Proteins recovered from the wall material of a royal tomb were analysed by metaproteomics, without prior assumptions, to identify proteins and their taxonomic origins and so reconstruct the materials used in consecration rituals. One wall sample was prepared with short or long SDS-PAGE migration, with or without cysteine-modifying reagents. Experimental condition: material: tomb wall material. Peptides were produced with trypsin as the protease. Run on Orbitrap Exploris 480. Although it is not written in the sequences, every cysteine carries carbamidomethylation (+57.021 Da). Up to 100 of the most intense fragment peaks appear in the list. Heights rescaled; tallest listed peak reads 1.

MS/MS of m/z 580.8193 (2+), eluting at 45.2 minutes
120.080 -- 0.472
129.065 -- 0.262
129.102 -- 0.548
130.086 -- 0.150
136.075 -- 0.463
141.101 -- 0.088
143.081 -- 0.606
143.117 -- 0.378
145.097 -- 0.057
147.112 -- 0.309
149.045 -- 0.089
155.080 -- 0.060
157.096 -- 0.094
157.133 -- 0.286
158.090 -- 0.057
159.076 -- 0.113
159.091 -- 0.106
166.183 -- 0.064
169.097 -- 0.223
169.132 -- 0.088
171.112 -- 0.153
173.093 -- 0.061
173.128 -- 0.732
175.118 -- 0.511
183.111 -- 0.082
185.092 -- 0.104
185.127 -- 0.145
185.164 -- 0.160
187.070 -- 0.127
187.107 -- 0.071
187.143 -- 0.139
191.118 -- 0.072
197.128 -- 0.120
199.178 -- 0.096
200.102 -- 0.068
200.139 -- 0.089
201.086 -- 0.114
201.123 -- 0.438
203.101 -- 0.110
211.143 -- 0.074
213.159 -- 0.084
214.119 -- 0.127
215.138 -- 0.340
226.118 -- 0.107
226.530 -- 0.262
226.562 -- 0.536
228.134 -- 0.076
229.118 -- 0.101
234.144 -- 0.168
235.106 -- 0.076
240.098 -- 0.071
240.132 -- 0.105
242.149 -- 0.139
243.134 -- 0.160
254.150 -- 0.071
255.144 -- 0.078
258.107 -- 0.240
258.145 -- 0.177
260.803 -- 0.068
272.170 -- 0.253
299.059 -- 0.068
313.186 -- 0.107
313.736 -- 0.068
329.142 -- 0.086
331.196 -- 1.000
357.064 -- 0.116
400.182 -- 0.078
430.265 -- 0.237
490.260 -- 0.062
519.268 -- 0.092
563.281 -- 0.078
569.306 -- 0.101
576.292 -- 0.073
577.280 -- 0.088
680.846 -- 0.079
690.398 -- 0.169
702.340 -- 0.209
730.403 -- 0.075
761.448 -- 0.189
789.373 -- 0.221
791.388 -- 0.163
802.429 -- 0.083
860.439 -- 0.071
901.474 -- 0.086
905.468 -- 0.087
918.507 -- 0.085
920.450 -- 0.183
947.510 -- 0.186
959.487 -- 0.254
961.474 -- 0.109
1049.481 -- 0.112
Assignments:
147.112	y1
234.144	y2
331.196	y3
430.265	y4
761.448	y7
947.510	y9
143.081	b2
214.119	b3
400.182	b5
129.102	y1-H2O
130.086	y1-NH3
313.186	y3-H2O
200.102	int AAG
240.098	int AGE-H2O
258.107	int AGE
329.142	int AAGE
120.080	immonium F
Peptide call: AAAGEAFIVPSK - secure
Calculated mass: 1159.6237 Da
Mass error: +0.3 ppm
Bond coverage: 7 of 11
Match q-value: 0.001